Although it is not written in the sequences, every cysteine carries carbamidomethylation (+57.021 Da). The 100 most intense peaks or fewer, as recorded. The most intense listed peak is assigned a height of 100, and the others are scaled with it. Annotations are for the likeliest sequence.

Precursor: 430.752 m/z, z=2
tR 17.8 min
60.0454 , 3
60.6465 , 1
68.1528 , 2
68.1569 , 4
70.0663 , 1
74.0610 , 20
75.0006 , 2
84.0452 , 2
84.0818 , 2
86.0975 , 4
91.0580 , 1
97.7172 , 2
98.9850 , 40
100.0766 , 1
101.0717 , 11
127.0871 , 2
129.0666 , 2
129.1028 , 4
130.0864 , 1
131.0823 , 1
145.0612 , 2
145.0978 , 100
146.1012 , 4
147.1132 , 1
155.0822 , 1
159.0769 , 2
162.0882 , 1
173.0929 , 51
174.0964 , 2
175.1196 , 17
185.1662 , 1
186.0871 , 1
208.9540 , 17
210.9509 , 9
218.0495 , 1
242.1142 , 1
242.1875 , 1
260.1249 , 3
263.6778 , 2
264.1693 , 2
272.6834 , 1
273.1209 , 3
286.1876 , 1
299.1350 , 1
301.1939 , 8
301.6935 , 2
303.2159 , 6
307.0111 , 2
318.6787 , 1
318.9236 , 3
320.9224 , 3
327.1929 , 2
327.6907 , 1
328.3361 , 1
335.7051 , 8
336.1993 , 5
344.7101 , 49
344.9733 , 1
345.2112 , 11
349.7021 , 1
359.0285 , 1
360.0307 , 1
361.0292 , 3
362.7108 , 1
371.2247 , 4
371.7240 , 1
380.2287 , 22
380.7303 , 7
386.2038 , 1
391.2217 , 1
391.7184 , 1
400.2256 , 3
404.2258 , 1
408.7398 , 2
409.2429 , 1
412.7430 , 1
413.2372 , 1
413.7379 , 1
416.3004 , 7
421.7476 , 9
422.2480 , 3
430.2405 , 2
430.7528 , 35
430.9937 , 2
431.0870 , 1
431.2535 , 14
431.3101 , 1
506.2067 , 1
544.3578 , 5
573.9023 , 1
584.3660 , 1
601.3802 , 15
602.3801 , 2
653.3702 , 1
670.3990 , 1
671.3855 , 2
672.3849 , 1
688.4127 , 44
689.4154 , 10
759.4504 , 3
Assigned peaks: Imm-S 60.0454, a_1+ 74.0610, Imm-Q-NH3 84.0452, Imm-K-NH3 84.0818, Imm-L/I 86.0975, Imm-Q 101.0717, AS-CO internal 131.0823, SG internal 145.0612, a_2+ 145.0978, a_2+ 13C 146.1012, b_2-H2O+ 155.0822, AS internal 159.0769, b_2+ 173.0929, b_2+ 13C 174.0964, y_1+ 175.1196, GQ internal 186.0871, b_3-H2O+ 242.1142, LK internal 242.1875, b_3+ 260.1249, y_4-NH3++ 264.1693, y_4++ 272.6834, SGQ internal 273.1209, y_2-NH3+ 286.1876, b_4-H2O+ 299.1350, y_5++ 301.1939, y_5++ 13C 301.6935, y_2+ 303.2159, y_6-H2O++ 335.7051, y_6-NH3++ 336.1993, y_6++ 344.7101, y_6++ 13C 345.2112, y_7-H2O++ 371.2247, y_7-H2O++ 13C 371.7240, y_7++ 380.2287, y_7++ 13C 380.7303, SGQL internal 386.2038, y_3+ 416.3004, prec-H2O++ 421.7476, prec-H2O++ 13C 422.2480, prec++ 430.7528, prec++ 13C 431.2535, y_4+ 544.3578, y_5+ 601.3802, y_5+ 13C 602.3801, y_6-H2O+ 670.3990, y_6-NH3+ 671.3855, y_6-NH3+ 13C 672.3849, y_6+ 688.4127, y_6+ 13C 689.4154, y_7+ 759.4504
Hits:
  TASGQLKR: confident
Formula: C35H65N13O12; Matched intensity: 79%; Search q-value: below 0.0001; Protein match: Large ribosomal subunit protein bL35 (rpmI, P66275); Residues: 17-24; Measured neutral mass: 859.489 Da; Residues whose order the peaks leave open: none

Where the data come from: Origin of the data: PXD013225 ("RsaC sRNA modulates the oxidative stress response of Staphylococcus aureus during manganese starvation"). The sample comes from Staphylococcus aureus. The study examines how the atypical small RNA RsaC of Staphylococcus aureus controls the oxidative stress response, manganese import and nutritional immunity. Label-free proteomics compared cytoplasmic proteins of tested strains grown for 6 h in BHI or in manganese-depleted (chelex-treated) BHI with or without added MnCl2. Conditions of this sample: material: cytoplasmic proteins; method: label-free nanoLC-MS/MS. Digestion of the proteins employed trypsin.